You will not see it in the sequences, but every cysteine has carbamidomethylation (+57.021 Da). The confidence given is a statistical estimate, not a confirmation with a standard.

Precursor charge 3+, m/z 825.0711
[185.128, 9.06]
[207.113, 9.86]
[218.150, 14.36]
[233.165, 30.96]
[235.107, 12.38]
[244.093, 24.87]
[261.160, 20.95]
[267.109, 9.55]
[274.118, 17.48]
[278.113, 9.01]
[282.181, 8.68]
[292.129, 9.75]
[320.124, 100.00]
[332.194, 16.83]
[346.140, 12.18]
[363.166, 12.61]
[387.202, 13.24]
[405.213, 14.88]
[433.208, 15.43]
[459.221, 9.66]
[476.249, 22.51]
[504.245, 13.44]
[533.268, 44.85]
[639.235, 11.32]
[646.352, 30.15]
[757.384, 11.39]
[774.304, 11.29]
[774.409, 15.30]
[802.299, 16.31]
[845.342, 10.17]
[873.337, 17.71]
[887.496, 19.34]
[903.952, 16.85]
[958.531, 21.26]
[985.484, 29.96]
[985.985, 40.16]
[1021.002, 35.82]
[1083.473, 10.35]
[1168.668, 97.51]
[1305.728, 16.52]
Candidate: GDFLAYNEEEHPLALQLGGSNAK
Probability: 0.99
Mods: none
Molecular formula: C109H165N29O37
Error: -0.3 ppm
Matched intensity: 85%
Backbone bonds with an ion: 14 of 22
Protein match: tRNA-dihydrouridine(20/20a) synthase (dusA, B6ELM1)
Location: 60-82
Peak labels:
b3	320.124
y12	1168.668
y6	533.268
y18^2+i	985.985
y19^2	1021.002
internal FL-CO	233.165
y7	646.352
y18^2	985.484
internal NE	244.093
y5	476.249
y10	958.531
internal FL	261.160
y9	887.496
y17^2	903.952
y3	332.194
y13	1305.728
b4	433.208
y8	774.409
a4	405.213
y2	218.150
b5	504.245
internal AY	235.107
y8-NH3	757.384
internal AY-CO	207.113
a3	292.129
y5-NH3	459.221
internal EH	267.109
internal LA	185.128
internal YN	278.113
internal PLA	282.181

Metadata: Organism(s): Aliivibrio salmonicida LFI1238. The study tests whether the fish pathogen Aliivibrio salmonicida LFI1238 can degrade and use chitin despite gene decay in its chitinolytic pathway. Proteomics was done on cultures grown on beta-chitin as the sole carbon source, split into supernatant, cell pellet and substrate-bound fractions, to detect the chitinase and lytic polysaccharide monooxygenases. The sample: strain: LFI1238; medium: minimal medium with 1% beta-chitin as sole carbon source; time: mid-exponential phase. The protease used was trypsin. Measured on Q Exactive (HCD).